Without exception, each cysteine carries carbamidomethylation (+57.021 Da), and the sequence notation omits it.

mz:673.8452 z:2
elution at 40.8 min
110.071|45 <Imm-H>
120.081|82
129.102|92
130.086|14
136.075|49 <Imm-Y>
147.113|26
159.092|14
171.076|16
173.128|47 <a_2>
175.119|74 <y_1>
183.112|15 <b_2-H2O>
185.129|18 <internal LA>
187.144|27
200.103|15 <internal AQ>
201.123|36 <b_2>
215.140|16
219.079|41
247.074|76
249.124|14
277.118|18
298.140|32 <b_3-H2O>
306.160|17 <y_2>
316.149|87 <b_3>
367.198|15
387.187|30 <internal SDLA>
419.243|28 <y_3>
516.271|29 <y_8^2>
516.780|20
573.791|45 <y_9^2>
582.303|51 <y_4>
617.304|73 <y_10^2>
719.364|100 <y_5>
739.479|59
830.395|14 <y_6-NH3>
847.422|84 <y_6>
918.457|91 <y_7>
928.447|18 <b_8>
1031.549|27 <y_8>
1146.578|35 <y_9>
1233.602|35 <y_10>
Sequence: ISDLAQHYLMR
Estimated confidence: 0.99
Modified residues: none
Error: -4.0 ppm
Matched intensity: 67%
Protein match: T-complex protein 1 subunit gamma (CCT3, P49368)
Protein positions: 296-306
Species: Homo sapiens
Residues the ladder does not order: none

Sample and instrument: Sample from Homo sapiens. Fragmentation type: HCD.